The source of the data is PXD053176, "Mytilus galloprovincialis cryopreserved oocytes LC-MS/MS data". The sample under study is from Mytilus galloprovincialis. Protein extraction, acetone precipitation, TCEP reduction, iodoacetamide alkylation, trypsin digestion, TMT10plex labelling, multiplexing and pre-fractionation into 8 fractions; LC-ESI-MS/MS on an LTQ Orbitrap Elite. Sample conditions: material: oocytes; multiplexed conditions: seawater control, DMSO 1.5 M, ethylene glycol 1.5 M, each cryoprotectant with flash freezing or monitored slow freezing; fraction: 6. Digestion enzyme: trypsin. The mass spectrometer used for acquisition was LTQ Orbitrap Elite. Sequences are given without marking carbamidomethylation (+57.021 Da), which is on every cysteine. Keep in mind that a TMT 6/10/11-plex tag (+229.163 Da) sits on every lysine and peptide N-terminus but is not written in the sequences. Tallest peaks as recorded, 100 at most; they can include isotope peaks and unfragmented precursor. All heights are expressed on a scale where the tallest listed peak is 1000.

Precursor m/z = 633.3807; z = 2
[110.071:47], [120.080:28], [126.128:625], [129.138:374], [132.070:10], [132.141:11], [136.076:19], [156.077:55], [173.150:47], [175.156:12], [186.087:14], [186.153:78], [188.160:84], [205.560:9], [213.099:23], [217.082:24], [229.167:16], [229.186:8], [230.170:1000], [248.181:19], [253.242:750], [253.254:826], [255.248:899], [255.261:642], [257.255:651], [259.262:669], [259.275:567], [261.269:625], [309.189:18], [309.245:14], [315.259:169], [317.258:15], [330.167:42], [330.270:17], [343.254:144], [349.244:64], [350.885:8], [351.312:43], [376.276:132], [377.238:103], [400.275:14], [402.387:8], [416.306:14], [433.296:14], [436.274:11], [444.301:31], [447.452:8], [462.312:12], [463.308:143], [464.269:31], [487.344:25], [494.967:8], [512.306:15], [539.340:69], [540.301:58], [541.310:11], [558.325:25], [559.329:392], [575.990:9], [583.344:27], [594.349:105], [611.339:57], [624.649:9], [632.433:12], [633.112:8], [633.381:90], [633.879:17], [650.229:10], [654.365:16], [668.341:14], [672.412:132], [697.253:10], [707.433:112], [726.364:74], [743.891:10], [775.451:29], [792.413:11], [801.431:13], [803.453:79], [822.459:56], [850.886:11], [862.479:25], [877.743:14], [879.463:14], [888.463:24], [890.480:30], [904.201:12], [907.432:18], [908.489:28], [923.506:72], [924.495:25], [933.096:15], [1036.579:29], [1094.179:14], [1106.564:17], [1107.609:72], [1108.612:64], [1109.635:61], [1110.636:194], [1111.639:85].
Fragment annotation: {"126.128": "tag reporter", "129.138": "tag reporter", "230.170": "tag ion", "315.259": "a1", "343.254": "b1", "376.276": "y1", "416.306": "a2", "444.301": "b2", "463.308": "y2", "559.329": "b3", "594.349": "y3", "633.381": "parent++", "633.879": "parent++ isotope", "672.412": "b4", "707.433": "y4", "803.453": "b5", "822.459": "y5", "890.480": "b6", "923.506": "y6"}
Potential peptides:
1. LTDLMSK (confidence 0.99)
Precursor mass error: +0.2 ppm
Share of listed intensity explained: 32%
Bond coverage: 6 of 6
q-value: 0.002
Residues the ladder does not order: none